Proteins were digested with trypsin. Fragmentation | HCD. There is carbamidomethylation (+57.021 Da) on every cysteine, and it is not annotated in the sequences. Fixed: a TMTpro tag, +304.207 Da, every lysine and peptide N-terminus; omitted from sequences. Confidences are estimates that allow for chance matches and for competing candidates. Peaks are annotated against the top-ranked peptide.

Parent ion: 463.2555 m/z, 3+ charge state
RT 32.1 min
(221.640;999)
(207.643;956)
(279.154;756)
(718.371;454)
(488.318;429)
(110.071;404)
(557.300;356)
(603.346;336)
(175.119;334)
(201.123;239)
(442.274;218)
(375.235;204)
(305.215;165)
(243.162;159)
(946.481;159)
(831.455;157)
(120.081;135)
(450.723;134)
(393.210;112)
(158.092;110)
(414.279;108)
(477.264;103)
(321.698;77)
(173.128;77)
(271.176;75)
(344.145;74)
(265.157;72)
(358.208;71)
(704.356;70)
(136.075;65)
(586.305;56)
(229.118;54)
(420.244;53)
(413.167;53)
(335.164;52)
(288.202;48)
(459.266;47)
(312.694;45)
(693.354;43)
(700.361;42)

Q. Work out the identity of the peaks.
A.
y1+ +R	175.119
y2+ +L	288.202
y3+ +S	375.235
y4+ +L	488.318
y5+ +D	603.346
y6+ +D	718.371
y7+ +L	831.455
y8+ +D	946.481
b1+ +H	442.274
b1++	221.640
b2+ +D	557.300
b2++	279.154
b4++ +LD	393.210
b5++ +D	450.723
y1-NH3+	158.092
y2-NH3+	271.176
y3-NH3+	358.208
y6-H2O+	700.361
a1+	414.279
int(LS-CO)	173.128
int(LS)	201.123
int(DL)	229.118
int(DLD)	344.145
H immonium	110.071
intact tag	305.215

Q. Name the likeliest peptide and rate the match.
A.
1. HDLDDLSLR | 99%

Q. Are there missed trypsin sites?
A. No, none.